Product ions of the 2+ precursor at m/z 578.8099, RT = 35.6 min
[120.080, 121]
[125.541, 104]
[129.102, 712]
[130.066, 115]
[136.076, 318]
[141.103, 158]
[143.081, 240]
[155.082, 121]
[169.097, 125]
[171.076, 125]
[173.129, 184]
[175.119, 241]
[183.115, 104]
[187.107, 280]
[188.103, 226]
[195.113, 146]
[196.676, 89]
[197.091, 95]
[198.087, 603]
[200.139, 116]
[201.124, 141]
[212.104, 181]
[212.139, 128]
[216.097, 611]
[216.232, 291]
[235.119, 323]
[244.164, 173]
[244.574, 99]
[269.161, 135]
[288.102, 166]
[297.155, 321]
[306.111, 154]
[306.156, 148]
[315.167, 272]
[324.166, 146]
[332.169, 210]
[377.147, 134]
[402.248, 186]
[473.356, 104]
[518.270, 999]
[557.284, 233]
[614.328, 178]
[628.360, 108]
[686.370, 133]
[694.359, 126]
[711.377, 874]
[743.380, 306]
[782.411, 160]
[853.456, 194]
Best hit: NTVVGPAPPHPA
ID confidence: almost certain
Alternatives: none
Formula: C52H81N15O15 | Calculated monoisotopic mass: 1155.6037 Da | Error: +1.4 ppm | Matched intensity: 37% | Cleavages seen: 6 of 11 | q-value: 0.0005 | Termini: one end was not made by the enzyme
Matched peaks:
m/z 169.10: y2-H2O+
m/z 187.11: y2+
m/z 188.10: a2+
m/z 198.09: b2-H2O+
m/z 216.10: b2+
m/z 297.16: b3-H2O+
m/z 306.16: y3-H2O+
m/z 315.17: b3+
m/z 324.17: y3+
m/z 332.17: PPH internal
m/z 518.27: y5+
m/z 743.38: y8+

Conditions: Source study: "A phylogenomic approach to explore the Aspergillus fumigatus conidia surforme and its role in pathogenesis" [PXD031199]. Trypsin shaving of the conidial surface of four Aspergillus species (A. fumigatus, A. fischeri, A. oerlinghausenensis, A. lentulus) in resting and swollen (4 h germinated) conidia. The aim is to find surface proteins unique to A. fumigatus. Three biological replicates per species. Recorded for this sample: material: conidial surface peptides (trypsin shaving); medium: potato dextrose agar. Protein digestion was performed with trypsin. Measurements were performed with Q Exactive HF as the instrument.